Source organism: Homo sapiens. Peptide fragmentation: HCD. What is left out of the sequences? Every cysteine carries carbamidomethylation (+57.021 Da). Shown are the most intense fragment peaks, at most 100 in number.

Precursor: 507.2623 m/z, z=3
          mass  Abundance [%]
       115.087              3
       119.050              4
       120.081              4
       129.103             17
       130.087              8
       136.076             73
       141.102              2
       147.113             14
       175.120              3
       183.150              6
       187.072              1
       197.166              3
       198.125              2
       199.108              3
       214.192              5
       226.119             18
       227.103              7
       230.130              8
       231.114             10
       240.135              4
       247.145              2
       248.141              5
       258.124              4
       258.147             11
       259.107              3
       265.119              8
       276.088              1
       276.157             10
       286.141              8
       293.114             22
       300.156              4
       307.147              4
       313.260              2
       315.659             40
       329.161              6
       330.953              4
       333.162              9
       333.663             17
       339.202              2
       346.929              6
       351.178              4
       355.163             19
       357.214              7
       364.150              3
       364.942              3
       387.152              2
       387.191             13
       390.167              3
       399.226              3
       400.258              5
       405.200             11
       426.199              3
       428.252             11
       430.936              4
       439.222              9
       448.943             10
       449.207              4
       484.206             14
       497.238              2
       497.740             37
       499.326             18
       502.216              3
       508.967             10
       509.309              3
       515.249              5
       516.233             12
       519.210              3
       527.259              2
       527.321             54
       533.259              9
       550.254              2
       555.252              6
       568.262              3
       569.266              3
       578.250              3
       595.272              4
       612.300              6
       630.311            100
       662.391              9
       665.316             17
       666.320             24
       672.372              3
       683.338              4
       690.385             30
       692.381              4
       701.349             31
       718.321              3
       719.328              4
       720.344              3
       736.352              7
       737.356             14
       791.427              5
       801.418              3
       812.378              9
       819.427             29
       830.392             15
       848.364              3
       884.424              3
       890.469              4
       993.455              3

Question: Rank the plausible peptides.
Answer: KIDAVYEAPQEEK - 0.98

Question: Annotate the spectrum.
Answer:
  129.103 y1-H2O
  130.087 y1-NH3
  136.076 Imm-Y
  147.113 y1
  187.072 DA internal
  198.125 PQ-CO internal
  214.192 a2
  226.119 PQ internal
  258.147 y2-H2O
  265.119 YE-CO internal
  276.157 y2
  286.141 DAV internal
  293.114 YE internal
  300.156 IDA internal
  307.147 y5-NH3^2+
  315.659 y5^2+
  339.202 b3-H2O
  351.178 y6^2+
  355.163 PQE internal
  357.214 b3
  364.150 YEA internal
  387.152 QEE internal
  387.191 y3-H2O
  399.226 IDAV internal
  400.258 a4
  405.200 y3
  426.199 EAPQ internal
  428.252 b4
  449.207 DAVY internal
  484.206 PQEE internal
  499.326 a5
  509.309 b5-H2O
  515.249 y4-H2O
  516.233 y4-NH3
  527.321 b5
  533.259 y4
  612.300 y5-H2O
  630.311 y5
  662.391 a6
  672.372 b6-H2O
  683.338 y6-H2O
  690.385 b6
  701.349 y6
  791.427 a7
  801.418 b7-H2O
  812.378 y7-H2O
  819.427 b7
  830.392 y7
  890.469 b8
  993.455 y8

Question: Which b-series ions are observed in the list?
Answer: b3, b4, b5, b6, b7 and b8.

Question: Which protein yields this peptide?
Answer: 72 kDa type IV collagenase (MMP2, P08253), residues 519 to 531.

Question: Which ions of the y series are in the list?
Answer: y1, y2, y3, y4, y5, y6, y7 and y8.

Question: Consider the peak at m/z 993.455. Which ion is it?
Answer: For m/z 993.455, the assignment is y8: the last 8 residues (YEAPQEEK), charge 1+.